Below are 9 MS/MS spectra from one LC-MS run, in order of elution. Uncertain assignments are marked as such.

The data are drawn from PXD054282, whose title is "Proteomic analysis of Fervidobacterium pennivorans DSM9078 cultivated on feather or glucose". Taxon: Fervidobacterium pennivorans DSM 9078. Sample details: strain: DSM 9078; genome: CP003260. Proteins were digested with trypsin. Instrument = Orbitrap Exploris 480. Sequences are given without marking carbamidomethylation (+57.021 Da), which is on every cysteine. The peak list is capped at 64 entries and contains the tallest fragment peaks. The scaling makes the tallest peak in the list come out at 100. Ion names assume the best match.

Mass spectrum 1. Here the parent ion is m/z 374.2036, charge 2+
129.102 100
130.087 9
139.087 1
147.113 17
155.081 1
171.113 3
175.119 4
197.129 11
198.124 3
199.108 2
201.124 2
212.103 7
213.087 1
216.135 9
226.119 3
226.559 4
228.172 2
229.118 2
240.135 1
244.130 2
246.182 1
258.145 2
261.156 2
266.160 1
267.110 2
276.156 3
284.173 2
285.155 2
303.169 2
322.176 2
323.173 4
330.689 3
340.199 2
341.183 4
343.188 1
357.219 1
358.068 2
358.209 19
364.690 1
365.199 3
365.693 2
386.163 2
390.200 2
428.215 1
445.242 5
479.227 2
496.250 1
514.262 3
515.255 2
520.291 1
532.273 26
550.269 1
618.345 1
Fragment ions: -
Possible identities: no reliable match

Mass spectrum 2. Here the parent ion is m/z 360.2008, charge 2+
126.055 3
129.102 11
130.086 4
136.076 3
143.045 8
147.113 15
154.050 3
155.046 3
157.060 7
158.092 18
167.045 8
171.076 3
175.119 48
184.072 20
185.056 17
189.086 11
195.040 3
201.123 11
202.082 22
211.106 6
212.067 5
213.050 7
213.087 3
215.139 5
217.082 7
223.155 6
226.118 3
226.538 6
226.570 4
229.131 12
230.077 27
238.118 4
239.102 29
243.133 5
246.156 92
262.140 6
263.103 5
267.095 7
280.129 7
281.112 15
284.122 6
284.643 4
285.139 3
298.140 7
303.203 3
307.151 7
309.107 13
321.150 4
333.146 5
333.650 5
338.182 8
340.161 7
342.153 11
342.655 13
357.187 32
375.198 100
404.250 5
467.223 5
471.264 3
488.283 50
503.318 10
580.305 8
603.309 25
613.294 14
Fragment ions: y_1 +K 147.113 | y_3 +GV 303.203 | y_4 +T 404.250 | y_5 +V 503.318 | b_2 +SE 217.082 | y_1-H2O 129.102 | y_1-NH3 130.086 | b_3-H2O 298.140 | a_2 189.086
Possible identities: {"SEVTGVK": "fair"}

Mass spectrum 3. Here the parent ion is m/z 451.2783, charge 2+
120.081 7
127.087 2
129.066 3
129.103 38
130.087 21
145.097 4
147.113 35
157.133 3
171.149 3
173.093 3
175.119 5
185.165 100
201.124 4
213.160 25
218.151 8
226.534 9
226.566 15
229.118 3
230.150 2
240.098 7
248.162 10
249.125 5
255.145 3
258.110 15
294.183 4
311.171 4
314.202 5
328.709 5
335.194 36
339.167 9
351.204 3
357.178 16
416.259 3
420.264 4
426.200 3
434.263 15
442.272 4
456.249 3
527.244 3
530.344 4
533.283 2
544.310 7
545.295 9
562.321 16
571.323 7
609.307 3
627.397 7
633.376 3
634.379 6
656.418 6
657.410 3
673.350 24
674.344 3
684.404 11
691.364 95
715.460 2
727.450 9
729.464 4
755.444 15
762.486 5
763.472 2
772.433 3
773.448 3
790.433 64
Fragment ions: y_1 +K 147.113 | y_2 +A 218.151 | y_6 729.464 | b_2 +AT 173.093 | b_4 +IR 442.272 | b_5 +E 571.323 | b_6 +I 684.404 | b_7 +A 755.444 | y_1-H2O 129.103 | y_1-NH3 130.087 | y_2-NH3 201.124 | a_2 145.097 | a_7 727.450
Possible identities: {"ATIREIAK": "fair"}

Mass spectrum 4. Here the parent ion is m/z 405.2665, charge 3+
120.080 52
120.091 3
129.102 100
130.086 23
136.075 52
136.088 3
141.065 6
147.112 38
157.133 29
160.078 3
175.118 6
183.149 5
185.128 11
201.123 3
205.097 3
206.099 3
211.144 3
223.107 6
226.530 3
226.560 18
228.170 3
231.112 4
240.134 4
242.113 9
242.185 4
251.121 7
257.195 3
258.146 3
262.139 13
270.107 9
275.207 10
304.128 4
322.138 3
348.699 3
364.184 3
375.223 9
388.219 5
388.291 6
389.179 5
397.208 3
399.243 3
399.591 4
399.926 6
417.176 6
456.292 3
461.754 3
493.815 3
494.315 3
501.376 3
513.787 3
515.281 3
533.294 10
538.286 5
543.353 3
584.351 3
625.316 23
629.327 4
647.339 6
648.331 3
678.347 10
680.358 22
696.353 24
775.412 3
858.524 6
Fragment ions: y_1 +K 147.112 | y_8 858.524 | y_9 2+ +K 493.815 | y_10 2+ +V 543.353 | b_2 +KV 228.170 | b_8 2+ 456.292 | y_1-H2O 129.102 | y_1-NH3 130.086 | b_2-NH3 211.144 | precursor-NH3 3+ 399.591 | precursor-NH3 3+ isotope 399.926 | y_9 2+ isotope 494.315
Possible identities: {"KVKEILVTGVK": "tentative"}

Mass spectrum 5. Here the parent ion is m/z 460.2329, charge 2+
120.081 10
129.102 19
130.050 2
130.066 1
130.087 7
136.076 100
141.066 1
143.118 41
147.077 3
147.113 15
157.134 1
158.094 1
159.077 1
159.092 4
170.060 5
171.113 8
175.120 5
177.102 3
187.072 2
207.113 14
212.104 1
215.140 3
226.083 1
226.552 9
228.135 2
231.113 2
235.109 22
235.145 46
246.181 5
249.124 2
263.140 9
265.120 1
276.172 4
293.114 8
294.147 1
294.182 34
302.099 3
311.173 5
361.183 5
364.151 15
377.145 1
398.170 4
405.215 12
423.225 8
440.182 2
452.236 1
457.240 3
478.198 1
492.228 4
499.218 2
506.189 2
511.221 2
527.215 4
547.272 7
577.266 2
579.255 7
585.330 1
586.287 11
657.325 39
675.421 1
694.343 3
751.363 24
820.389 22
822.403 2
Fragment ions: y_1 +K 147.113 | y_2 +F 294.182 | y_3 +E 423.225 | y_4 +Y 586.287 | y_5 +A 657.325 | y_6 +Y 820.389 | b_2 +VY 263.140 | y_1-H2O 129.102 | y_1-NH3 130.087 | y_2-H2O 276.172 | y_3-H2O 405.215 | a_2 235.145 | internal YA-CO 207.113 | internal YA 235.109 | internal YE-CO 265.120 | internal YE 293.114 | internal AYE 364.151 | internal YAY 398.170 | internal YEF 440.182 | internal AYEF 511.221 | internal YAYE 527.215 | imm(F) 120.081 | imm(Y) 136.076
Possible identities: {"VYAYEFK": "firm"}
Modified residues: none; From protein: Glucose-1-phosphate adenylyltransferase, GlgD subunit (Ferpe_0064, H9U9N3)

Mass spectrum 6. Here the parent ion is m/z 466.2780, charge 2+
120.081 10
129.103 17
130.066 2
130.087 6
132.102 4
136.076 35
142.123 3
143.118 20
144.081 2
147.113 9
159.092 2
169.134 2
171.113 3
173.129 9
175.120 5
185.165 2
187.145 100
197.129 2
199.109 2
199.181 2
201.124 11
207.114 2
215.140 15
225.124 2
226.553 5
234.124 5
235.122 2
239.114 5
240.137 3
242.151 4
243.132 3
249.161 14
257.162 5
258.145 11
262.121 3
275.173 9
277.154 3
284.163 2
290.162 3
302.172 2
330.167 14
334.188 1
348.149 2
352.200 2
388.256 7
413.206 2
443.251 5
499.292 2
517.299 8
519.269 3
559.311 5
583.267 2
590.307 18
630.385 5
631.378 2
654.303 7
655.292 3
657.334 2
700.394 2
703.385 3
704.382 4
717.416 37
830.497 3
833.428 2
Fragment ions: y_1 +K 147.113 | y_2 +Q 275.173 | y_3 +L 388.256 | y_4 +E 517.299 | y_5 +I 630.385 | y_6 +S 717.416 | y_7 +L 830.497 | b_2 +TL 215.140 | b_3 +S 302.172 | y_1-H2O 129.103 | y_1-NH3 130.087 | y_2-H2O 257.162 | y_2-NH3 258.145 | y_4-H2O 499.292 | y_6-NH3 700.394 | b_2-H2O 197.129 | b_3-H2O 284.163 | a_2 187.145 | internal LS-CO 173.129 | internal LS 201.124 | internal IE-H2O 225.124 | internal LQ 242.151 | internal IE 243.132 | internal SIE 330.167 | internal LSIE 443.251
Possible identities: {"TLSIELQK": "firm"}
Modified residues: none; From protein: Rad50/SbcC-type AAA domain-containing protein (Ferpe_1043, H9UCA7)

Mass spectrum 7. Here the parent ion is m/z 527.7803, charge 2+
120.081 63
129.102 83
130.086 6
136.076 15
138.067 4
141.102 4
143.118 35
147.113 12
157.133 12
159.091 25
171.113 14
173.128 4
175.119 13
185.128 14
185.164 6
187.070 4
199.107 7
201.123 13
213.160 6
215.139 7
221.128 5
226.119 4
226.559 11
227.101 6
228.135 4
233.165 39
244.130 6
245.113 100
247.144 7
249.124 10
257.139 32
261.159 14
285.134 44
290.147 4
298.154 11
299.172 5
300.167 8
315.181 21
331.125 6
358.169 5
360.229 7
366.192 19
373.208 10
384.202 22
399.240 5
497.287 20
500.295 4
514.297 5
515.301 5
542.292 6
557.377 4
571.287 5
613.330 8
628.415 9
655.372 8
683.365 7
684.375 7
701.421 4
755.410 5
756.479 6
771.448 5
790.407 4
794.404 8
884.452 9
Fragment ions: y_1 +K 147.113 | y_4 +NFY 571.287 | y_5 +I 684.375 | y_6 +A 755.410 | y_7 +E 884.452 | b_2 +AV 171.113 | y_1-H2O 129.102 | y_1-NH3 130.086 | a_2 143.118 | imm(F) 120.081 | imm(Y) 136.076
Possible identities: {"AVEAINFYK": "fair"}

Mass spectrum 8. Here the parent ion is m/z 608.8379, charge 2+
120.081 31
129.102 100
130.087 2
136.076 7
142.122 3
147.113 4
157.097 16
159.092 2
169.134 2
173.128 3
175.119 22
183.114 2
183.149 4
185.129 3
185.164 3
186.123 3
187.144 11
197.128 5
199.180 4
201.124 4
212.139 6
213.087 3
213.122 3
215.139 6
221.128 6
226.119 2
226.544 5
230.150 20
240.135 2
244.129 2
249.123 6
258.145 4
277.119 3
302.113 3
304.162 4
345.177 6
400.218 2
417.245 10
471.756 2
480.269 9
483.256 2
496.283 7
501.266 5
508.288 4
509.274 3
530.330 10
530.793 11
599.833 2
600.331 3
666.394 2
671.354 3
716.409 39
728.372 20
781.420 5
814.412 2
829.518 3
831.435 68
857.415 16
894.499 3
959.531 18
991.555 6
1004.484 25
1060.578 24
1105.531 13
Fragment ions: -
Possible identities: not identified
Several fragments fit a peptide of similar m/z: ITFEGYGYIR (2+), giving y_1 175.119 | b_2 215.139 | y_4 508.288 | y_5 671.354 | y_6 728.372 | y_7 857.415 | y_8 1004.484 | y_9 1105.531

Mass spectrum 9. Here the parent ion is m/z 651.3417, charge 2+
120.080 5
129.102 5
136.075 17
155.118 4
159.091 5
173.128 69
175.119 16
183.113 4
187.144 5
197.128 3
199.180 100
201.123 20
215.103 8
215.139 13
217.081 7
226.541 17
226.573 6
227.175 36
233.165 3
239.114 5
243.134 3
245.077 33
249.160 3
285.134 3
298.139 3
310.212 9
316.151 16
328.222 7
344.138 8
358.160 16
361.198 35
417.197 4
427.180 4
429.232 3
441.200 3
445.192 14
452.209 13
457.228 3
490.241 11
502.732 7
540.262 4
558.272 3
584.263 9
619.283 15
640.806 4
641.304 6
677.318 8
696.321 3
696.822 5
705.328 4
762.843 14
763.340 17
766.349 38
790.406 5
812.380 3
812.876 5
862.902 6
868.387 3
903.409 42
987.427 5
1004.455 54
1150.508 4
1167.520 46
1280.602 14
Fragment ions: -
Possible identities: unknown
Several fragments fit a peptide of similar m/z: LLTVDELYTHFEEWR (3+), giving y_1 175.119 | b_2 227.175 | b_3 328.222 | y_2 361.198 | y_3 490.241 | y_4 619.283 | y_5 766.349 | y_6 903.409 | y_7 1004.455 | y_8 1167.520 | y_9 1280.602